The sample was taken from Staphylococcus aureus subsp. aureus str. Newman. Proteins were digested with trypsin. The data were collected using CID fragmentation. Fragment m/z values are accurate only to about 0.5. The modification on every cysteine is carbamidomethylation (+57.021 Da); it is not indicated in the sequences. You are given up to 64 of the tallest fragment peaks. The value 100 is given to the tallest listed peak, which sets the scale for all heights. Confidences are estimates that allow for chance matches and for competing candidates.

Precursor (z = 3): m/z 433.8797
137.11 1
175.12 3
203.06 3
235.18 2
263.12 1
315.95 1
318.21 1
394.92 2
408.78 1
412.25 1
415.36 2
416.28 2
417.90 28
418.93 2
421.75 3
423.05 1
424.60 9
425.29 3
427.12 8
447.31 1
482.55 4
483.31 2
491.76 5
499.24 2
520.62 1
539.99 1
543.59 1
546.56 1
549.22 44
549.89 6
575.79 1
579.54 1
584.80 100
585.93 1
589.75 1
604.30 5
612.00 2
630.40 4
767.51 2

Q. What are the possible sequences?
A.
1) MADESK[+8.0142]FEQAK[+8.0142], almost certain

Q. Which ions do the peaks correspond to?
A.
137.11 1 unassigned
175.12 3 a2
203.06 3 b2
235.18 2 unassigned
263.12 1 unassigned
315.95 1 unassigned
318.21 1 unassigned
394.92 2 unassigned
408.78 1 unassigned
412.25 1 unassigned
415.36 2 unassigned
416.28 2 unassigned
417.90 28 unassigned
418.93 2 unassigned
421.75 3 unassigned
423.05 1 unassigned
424.60 9 unassigned
425.29 3 unassigned
427.12 8 y7++
447.31 1 unassigned
482.55 4 unassigned
483.31 2 unassigned
491.76 5 y8++
499.24 2 unassigned
520.62 1 unassigned
539.99 1 unassigned
543.59 1 unassigned
546.56 1 unassigned
549.22 44 y9++
549.89 6 unassigned
575.79 1 unassigned
579.54 1 unassigned
584.80 100 y10++
585.93 1 unassigned
589.75 1 unassigned
604.30 5 unassigned
612.00 2 unassigned
630.40 4 y5
767.51 2 unassigned

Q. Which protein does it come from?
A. UPF0337 protein SAV0840 (SAV0840, Q99VG5), residues 1 to 11.

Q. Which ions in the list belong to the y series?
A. y5, y7, y8, y9 and y10.